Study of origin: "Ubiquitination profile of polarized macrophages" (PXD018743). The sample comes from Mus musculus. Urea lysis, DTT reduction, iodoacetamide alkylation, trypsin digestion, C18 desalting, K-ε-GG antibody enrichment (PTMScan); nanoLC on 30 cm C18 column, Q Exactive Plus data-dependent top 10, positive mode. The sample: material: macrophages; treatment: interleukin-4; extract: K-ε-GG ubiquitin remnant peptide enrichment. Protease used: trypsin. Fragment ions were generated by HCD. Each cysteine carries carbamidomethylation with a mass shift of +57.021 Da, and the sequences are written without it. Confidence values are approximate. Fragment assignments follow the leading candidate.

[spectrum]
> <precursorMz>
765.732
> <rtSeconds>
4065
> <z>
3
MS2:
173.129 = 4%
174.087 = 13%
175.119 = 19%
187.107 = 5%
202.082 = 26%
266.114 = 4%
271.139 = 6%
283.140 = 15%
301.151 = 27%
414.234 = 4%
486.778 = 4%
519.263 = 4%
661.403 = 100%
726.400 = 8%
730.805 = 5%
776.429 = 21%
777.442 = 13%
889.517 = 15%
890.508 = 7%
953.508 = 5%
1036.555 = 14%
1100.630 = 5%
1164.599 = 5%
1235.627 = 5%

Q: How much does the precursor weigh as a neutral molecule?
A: The calculation (m/z − 1.00728) × 3 returns 2294.174 Da.

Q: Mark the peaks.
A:
175.119  y_1
661.403  y_5
776.429  y_6
889.517  y_7
1036.555  y_8
1164.599  y_9
202.082  b_2
301.151  b_3
414.234  b_4
283.140  b_3-H2O
174.087  a_2
187.107  internal SV

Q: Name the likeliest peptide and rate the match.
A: {"NSVLK[GG]FEQAQM[Oxidation]LDPYLIR": 0.99}

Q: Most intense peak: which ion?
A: The ion observed at m/z 661.403 is y_5. It represents the last 5 residues (PYLIR), charge 1+.

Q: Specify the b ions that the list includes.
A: b2, b3 and b4.

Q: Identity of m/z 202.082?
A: Ion b_2 is the peak at m/z 202.082: the first 2 residues (NS), charge 1+.